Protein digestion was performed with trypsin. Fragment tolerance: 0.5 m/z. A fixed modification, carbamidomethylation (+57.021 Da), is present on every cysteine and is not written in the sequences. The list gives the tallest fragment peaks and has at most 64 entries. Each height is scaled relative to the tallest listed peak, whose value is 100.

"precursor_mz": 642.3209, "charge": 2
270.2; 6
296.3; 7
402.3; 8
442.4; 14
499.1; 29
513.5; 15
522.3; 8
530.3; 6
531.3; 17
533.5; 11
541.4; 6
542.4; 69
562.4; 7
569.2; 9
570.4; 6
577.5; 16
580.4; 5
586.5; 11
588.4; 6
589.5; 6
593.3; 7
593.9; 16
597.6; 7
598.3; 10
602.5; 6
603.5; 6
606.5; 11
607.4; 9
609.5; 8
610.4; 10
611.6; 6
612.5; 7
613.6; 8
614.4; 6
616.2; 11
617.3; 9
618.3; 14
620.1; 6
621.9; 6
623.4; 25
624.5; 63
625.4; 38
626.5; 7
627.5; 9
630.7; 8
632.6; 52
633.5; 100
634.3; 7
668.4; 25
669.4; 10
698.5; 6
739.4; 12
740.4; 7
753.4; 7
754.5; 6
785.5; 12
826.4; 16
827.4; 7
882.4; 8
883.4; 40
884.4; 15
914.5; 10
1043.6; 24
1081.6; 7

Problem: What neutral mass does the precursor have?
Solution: 1282.627 Da, from (m/z − 1.00728) × 2.

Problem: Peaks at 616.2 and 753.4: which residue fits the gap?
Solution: Observed difference: 137.2. Matching residue: histidine (H). Residue mass: 137.1.

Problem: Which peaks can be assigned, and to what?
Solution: 402.3 y3 +VQR, 531.3 y4 +E, 668.4 y5 +H, 739.4 y6 +A, 826.4 y7 +S, 883.4 y8 +G, 442.4 y8^2, 542.4 y10^2 +SL, 616.2 b7, 753.4 b8 +H, 882.4 b9 +E, 533.5 y10-H2O^2, 270.2 b3-H2O, 1081.6 a11, 633.5 precursor-H2O^2, 669.4 y5 13C, 740.4 y6 13C, 827.4 y7 13C, 884.4 y8 13C

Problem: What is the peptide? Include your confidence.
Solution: AESLGSAHEVQR, probability 99%

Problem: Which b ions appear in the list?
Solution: b7, b8 and b9.

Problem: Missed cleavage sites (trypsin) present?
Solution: Zero.